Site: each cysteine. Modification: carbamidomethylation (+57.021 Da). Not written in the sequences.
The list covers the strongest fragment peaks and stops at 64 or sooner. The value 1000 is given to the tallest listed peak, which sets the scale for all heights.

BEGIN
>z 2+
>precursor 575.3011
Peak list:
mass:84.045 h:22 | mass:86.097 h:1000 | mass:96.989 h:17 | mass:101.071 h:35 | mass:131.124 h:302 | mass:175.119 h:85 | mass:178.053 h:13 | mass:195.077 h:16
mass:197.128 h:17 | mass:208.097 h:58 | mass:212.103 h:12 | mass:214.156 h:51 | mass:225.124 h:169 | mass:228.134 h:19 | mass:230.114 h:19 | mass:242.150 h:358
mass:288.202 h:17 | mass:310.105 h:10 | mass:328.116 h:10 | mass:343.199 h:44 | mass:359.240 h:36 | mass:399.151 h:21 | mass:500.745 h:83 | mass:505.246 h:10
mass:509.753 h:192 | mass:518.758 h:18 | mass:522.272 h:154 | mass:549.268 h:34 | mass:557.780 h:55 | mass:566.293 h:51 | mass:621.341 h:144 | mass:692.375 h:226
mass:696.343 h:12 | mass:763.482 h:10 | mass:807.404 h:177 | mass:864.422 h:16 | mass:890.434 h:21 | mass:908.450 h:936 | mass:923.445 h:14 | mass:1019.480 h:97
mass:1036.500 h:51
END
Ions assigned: 175.12 is y1 +R; 288.20 is y2 +L; 359.24 is y3 +A; 522.27 is y4 +M(+31.99); 621.34 is y5 +V; 692.38 is y6 +A; 807.40 is y7 +D; 908.45 is y8 +T; 1036.50 is y9 +Q; 518.76 is y9++; 242.15 is b2 +IQ; 343.20 is b3 +T; 505.25 is y4-NH3; 890.43 is y8-H2O; 1019.48 is y9-NH3; 509.75 is y9-H2O++; 225.12 is b2-NH3; 214.16 is a2; 566.29 is prec-H2O++; 212.10 is int(QT-H2O); 230.11 is int(QT); 84.05 is imm. Q-NH3; 86.10 is imm. L/I; 101.07 is imm. Q
Assignment: IQTDAVM(+31.99)ALR
Assignment confidence: 45%
Runners-up: LQTDAVM(+31.99)ALR 45%
These differ only by I and L, which have the same mass.
Precursor neutral mass: 1148.588 Da

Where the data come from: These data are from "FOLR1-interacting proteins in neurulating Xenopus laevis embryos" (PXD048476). The sample comes from Xenopus laevis. enzyme=trypsin. The spectra were recorded on Q Exactive.